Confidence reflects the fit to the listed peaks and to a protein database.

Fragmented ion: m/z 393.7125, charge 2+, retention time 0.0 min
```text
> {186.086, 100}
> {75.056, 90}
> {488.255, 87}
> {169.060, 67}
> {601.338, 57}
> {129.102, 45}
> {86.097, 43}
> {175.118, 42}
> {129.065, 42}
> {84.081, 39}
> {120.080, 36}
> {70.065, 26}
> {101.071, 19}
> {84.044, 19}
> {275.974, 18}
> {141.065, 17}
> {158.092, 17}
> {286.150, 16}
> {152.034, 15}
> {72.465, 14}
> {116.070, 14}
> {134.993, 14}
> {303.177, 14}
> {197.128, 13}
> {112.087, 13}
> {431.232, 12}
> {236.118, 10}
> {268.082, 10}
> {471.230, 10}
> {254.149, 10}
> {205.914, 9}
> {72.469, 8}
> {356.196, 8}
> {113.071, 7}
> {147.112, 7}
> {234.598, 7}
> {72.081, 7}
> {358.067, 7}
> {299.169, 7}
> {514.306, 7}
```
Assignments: 186.086 is b2, 488.255 is y4, 169.060 is b2-NH3, 601.338 is y5, 86.097 is immonium L/I, 175.118 is y1, 101.071 is immonium Q, 84.044 is immonium Q-NH3, 158.092 is a2, 286.150 is y2-NH3, 303.177 is y2, 112.087 is immonium R-NH3, 431.232 is y3, 236.118 is y4-NH3^2+, 471.230 is y4-NH3, 299.169 is b3
Likeliest peptide: GQLGQQR 99%
Modified residues: none
Formula: C31H55N13O11
Intensity explained: 53%
Bond coverage: 5 of 6
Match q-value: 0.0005
Protein match: Outer membrane protein assembly factor BamA (NITMOv2_3540, A0A0K2GH52)
Order taken from the database: G1-Q2

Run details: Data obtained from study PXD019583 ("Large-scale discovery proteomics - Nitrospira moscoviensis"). The sample was sourced from Nitrospira moscoviensis. The sample: run type: fraction series; strain: M-1; genome: NZ_CP011801.1; material: cells; medium: NOB mineral salts medium with nitrite; setting: membrane bioreactor, steady state; extract: soluble protein fraction, high pH reversed-phase fractionated; fraction: high pH fraction 1. Proteins were proteolysed with trypsin. Instrument used: Q Exactive.